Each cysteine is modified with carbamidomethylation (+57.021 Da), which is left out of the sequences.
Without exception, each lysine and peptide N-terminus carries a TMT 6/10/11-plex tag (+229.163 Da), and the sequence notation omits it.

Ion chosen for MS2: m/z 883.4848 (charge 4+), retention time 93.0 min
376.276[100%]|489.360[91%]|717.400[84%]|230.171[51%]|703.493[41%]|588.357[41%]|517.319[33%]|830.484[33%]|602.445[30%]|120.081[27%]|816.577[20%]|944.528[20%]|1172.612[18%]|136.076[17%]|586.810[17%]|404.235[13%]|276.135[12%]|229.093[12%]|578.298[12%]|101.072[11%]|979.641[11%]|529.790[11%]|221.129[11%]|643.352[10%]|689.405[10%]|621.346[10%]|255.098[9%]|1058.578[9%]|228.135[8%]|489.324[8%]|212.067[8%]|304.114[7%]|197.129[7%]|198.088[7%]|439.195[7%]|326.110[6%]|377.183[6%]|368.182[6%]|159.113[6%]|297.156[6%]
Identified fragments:
| m/z | ion |
|---|---|
| 376.276 | y1 |
| 489.360 | y2 |
| 602.445 | y3 |
| 703.493 | y4 |
| 816.577 | y5 |
| 979.641 | y6 |
| 404.235 | b2 |
| 517.319 | b3 |
| 588.357 | b4 |
| 717.400 | b5 |
| 830.484 | b6 |
| 944.528 | b7 |
| 1058.578 | b8 |
| 1172.612 | b9 |
| 489.324 | a3 |
| 689.405 | a5 |
| 228.135 | int LN |
| 229.093 | int NN |
| 276.135 | int FQ |
| 304.114 | int SDT |
| 377.183 | int TFQ |
| 439.195 | int FQY |
| 101.072 | Q immonium |
| 120.081 | F immonium |
| 136.076 | Y immonium |
| 230.171 | whole tag |
ID: SSIAELNNNIQSVSDTSSVTFQYLTLLK
Confidence: 0.99
Also possible: nothing close
PTMs: only the fixed ones; Formula: C150[13C]8H258N36[15N]2O52; Precursor mass error: +5.1 ppm; Bonds covered: 14 of 27; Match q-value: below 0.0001; Organism: Mus musculus; Observed mass: 3529.910 Da

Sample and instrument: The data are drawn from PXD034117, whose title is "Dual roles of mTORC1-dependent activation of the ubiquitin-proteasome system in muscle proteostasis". Organism of origin: Mus musculus. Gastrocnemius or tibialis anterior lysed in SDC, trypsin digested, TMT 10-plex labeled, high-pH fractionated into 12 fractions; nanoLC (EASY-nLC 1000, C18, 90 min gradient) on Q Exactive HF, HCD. Conditions of this sample: material: skeletal muscle. The peptides come from proteins digested with trypsin. Instrument = Q Exactive HF.